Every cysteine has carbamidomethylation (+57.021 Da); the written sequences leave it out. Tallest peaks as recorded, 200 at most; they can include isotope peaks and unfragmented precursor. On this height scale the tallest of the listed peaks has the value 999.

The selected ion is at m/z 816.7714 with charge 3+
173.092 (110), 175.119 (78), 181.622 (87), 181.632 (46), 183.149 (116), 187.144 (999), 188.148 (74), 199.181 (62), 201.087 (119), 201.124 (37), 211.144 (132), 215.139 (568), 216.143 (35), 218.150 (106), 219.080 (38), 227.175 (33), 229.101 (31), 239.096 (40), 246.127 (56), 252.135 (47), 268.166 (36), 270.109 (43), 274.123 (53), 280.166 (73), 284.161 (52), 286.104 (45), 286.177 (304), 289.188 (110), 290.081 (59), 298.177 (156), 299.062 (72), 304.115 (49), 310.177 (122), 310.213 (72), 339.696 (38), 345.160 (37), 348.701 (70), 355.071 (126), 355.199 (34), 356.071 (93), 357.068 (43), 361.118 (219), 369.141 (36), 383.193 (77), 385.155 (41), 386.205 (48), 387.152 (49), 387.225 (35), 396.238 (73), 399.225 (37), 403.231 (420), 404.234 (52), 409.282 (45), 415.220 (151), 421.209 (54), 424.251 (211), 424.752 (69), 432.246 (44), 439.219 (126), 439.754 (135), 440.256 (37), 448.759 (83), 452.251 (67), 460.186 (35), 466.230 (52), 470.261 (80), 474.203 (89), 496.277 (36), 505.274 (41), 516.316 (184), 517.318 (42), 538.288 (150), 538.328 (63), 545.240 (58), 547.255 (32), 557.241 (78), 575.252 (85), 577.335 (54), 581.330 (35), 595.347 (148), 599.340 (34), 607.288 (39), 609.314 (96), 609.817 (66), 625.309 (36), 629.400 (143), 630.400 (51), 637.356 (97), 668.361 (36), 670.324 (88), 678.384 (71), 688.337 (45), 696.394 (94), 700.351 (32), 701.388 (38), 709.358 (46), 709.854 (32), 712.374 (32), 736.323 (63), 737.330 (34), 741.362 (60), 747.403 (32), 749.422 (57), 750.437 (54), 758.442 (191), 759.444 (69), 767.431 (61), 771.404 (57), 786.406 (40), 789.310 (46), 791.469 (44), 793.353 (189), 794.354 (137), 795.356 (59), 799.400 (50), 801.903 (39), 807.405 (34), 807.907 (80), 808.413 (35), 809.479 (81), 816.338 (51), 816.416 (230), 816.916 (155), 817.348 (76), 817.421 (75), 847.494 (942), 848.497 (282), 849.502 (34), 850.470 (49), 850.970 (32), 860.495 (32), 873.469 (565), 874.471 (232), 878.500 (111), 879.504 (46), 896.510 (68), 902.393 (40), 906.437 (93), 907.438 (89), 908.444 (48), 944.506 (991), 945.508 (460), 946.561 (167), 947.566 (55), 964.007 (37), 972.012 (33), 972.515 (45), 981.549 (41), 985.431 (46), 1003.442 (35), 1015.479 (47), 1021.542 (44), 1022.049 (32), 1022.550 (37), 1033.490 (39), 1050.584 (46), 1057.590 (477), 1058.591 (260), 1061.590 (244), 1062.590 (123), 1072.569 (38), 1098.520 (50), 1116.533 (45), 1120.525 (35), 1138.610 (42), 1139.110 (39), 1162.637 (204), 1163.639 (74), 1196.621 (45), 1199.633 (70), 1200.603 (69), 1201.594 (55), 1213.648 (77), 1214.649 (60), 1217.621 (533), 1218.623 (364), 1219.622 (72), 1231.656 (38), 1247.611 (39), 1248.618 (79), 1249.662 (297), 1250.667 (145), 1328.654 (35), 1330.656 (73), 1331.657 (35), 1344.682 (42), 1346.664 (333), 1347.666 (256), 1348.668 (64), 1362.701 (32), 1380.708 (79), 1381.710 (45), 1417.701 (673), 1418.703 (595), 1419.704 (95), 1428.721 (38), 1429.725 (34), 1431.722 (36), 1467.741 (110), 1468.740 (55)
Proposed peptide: ATPLSPTVTLSMSTDVPLVVEYK, 99%
Mods: none | Formula: C110H182N24O36S | Calculated monoisotopic mass: 2447.2869 Da | Cleavages seen: 16 of 22 | Protein match: Proliferating cell nuclear antigen (PCNA, P57761) | Position in protein: 218-240 | Observed mass: 2447.292 Da | Residues the ladder does not order: A1-T2, P3-S5, P6-T7, T9-L10, Y22-K23
Identified fragments: b2 (173.092); b3-H2O (252.135); internal PLS-H2O (280.166); internal STD-H2O (286.104); internal PLS (298.177); internal STD (304.115); y2 (310.177); internal VPL (310.213); internal TPLS (399.225); internal VPLV (409.282); y3-H2O (421.209); y7²⁺ (424.251); y7²⁺+i (424.752); y3 (439.219); b5-H2O (452.251); b5 (470.261); internal PLSPT (496.277); y4 (538.288); internal PLVVE (538.328); internal PLSPTV (595.347); internal PTVTLS (599.340); y5 (637.356); b7 (668.361); internal PLVVEY (701.388); b8-H2O (749.422); y6 (750.437); b8 (767.431); y7 (847.494); y7+i (848.497); y7+2i (849.502); b9-H2O (850.470); y8 (946.561); y8+i (947.566); b11-H2O (1050.584); y9 (1061.590); y9+i (1062.590); y21²⁺ (1138.610); y21²⁺+i (1139.110); y10 (1162.637); y10+i (1163.639); b12 (1199.633); y11-H2O (1231.656); y11 (1249.662); y11+i (1250.667); y12-H2O (1362.701); y12 (1380.708); y12+i (1381.710); y13 (1467.741); y13+i (1468.740)
Likely also present: TIAECLADELINAAK (2+), giving b2 (215.139); y2 (218.150); b3 (286.177); y3 (289.188); y4 (403.231); b4 (415.220); y5 (516.316); b5 (575.252); y6 (629.400); b6 (688.337); y7 (758.442); y8 (873.469); y9 (944.506); b9 (1003.442); y10 (1057.590); y11 (1217.621); y12 (1346.664); y13 (1417.701)

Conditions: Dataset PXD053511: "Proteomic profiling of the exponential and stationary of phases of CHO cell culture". Organism: Cricetulus griseus. Recorded for this sample: strain: CHO-K1GS (non-antibody producing); material: cell pellet; medium: CD FortiCHO with 4 mM L-glutamine; treatment: cycloheximide before harvest; dose: 100 µg/ml for 5 min; time: 96 h (exponential phase). The digesting enzyme was trypsin. Instrument: Orbitrap Eclipse; fragmentation: HCD.